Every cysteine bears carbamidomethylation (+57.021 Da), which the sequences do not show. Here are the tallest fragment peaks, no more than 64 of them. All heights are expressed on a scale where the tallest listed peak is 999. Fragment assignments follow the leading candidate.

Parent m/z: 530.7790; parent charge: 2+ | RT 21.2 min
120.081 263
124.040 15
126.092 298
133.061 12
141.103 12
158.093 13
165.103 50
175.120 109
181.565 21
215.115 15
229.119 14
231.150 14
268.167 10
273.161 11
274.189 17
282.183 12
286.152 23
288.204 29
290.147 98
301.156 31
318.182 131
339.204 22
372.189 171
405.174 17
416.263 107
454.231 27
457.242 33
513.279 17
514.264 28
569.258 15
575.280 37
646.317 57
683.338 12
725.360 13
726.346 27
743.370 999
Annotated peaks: 175.120: y1 +R, 290.147: y2 +D, 405.174: y3 +D, 575.280: y4 +K(+42.01), 646.317: y5 +A, 743.370: y6 +P, 372.189: y6^2, 457.242: y7^2 +K(+42.01), 318.182: b2 +FK(+42.01), 158.093: y1-NH3, 725.360: y6-H2O, 726.346: y6-NH3, 301.156: b2-NH3, 268.167: int(K(+42.01)P), 339.204: int(K(+42.01)PA), 454.231: int(PAK(+42.01)D), 569.258: int(PAK(+42.01)DD), 120.081: imm. F, 126.092: imm. K(ac)-NH3
Leading candidate: FK(+42.01)PAK(+42.01)DDR
Certainty: highly likely, 90%
Modifications: acetylation on K2 and acetylation on K5
Chemical formula: C47H73N13O15
Calculated monoisotopic mass: 1059.5349 Da
Bond coverage: 7 of 7
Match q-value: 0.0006
Precursor neutral mass: 1059.543 Da
Order not fixed by the main ion series: none

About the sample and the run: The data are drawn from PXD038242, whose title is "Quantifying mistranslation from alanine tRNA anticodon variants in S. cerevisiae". Taxon: Saccharomyces cerevisiae. Recorded for this sample: material: cells; medium: medium lacking leucine and uracil. Protein cleavage by trypsin. Acquisition: HCD on Orbitrap Eclipse.